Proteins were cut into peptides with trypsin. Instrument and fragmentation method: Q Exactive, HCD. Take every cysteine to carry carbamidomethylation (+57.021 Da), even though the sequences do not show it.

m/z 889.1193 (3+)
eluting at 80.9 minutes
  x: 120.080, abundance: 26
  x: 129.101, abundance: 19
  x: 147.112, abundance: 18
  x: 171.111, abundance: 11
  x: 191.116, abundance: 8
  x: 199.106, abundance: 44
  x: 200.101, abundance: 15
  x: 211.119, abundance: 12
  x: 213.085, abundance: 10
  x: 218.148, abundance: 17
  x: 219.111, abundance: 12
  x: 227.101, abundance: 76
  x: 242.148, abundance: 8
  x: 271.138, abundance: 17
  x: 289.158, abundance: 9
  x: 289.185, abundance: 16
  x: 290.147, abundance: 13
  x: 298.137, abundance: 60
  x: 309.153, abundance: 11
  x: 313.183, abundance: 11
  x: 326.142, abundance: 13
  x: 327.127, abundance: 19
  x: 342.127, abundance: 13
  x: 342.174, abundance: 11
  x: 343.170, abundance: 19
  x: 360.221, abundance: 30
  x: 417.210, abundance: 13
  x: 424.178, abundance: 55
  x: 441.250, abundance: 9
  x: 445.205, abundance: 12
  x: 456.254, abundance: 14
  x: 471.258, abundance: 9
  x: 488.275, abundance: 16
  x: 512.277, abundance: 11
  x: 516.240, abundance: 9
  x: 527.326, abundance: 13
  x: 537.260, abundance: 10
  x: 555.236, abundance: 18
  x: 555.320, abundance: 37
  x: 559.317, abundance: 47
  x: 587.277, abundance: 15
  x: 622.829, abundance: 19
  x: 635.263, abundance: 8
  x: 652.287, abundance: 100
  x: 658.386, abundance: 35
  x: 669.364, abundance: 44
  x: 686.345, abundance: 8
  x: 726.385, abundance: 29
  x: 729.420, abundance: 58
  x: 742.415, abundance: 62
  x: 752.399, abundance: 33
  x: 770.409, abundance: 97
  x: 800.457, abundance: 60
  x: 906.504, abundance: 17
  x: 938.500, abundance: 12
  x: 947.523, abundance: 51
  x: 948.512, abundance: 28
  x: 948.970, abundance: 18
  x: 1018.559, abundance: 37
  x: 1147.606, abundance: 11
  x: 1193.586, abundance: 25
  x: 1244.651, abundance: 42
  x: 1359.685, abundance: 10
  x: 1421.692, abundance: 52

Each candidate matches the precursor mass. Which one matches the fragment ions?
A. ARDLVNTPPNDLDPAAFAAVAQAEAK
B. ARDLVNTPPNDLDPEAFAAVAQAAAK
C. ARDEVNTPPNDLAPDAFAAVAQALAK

B fits best.

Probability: 99%
Ions assigned:
mz,ion
120.08,F immonium
129.10,y1-H2O
147.11,y1
171.11,internal-AV
191.12,internal-AF-CO
199.11,internal-TP
200.10,internal-AQ
211.12,b2-NH3
213.09,internal-DP
218.15,y2
219.11,internal-AF
227.10,internal-PE
242.15,internal-AAV
271.14,internal-AQA
289.19,y3
290.15,internal-AFA
298.14,internal-PEA
309.15,internal-PPN
313.18,internal-AAVA
326.14,b3-NH3
327.13,internal-PND
342.13,internal-DPE
342.17,internal-AQAA
343.17,b3
360.22,y4
424.18,internal-PPND
445.21,internal-PEAF
456.25,b4
488.28,y5
516.24,internal-PEAFA
527.33,a5
537.26,internal-PPNDL
555.24,internal-PNDLD
555.32,b5
559.32,y6
587.28,internal-PEAFAA
622.83,y13^2
652.29,internal-PPNDLD
658.39,y7
669.36,b6
729.42,y8
742.42,a7
752.40,b7-H2O
770.41,b7
800.46,y9
947.52,y10
1018.56,y11
1147.61,y12
1193.59,b11
1244.65,y13
1359.69,y14
1421.69,b13